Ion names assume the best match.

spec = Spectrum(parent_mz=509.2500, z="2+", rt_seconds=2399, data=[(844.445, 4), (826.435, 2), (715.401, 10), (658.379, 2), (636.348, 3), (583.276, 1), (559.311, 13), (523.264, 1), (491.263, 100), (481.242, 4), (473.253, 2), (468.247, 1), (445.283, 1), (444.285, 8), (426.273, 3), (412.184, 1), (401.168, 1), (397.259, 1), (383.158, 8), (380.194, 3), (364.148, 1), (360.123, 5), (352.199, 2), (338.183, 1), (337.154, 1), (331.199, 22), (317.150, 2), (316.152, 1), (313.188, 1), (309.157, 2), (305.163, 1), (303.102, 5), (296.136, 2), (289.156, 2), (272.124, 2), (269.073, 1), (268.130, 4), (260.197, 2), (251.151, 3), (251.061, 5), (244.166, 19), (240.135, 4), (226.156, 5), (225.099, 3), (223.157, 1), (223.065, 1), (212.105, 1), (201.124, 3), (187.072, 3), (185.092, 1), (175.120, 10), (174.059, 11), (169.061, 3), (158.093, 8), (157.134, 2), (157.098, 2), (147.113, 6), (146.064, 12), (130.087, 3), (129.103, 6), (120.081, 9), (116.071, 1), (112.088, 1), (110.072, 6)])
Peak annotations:
147.113	y(1)
244.166	y(2)
331.199	y(3)
444.285	y(4)
559.311	y(5)
658.379	y(6)
715.401	y(7)
844.445	y(8)
174.059	b(1)
303.102	b(2)
360.123	b(3)
129.103	y(1)-H2O
130.087	y(1)-NH3
226.156	y(2)-H2O
313.188	y(3)-H2O
426.273	y(4)-H2O
826.435	y(8)-H2O
146.064	a(1)
272.124	internal GVD
316.152	internal DIS
401.168	internal EGVD
Peptide call: [+42.0106]-MEGVDISPK (confidence 99%)
Molecular formula: C43H72N10O16S
Calculated monoisotopic mass: 1016.4848 Da
Error: +0.6 ppm
Explained intensity: 40%
Bonds covered: 8 of 8
Source protein: Peptidyl-prolyl cis-trans isomerase FKBP4 (FKBP4, Q02790)
Taxon: Homo sapiens
Measured neutral mass: 1016.485 Da

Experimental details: Origin (species): Homo sapiens. Precursors were fragmented using HCD.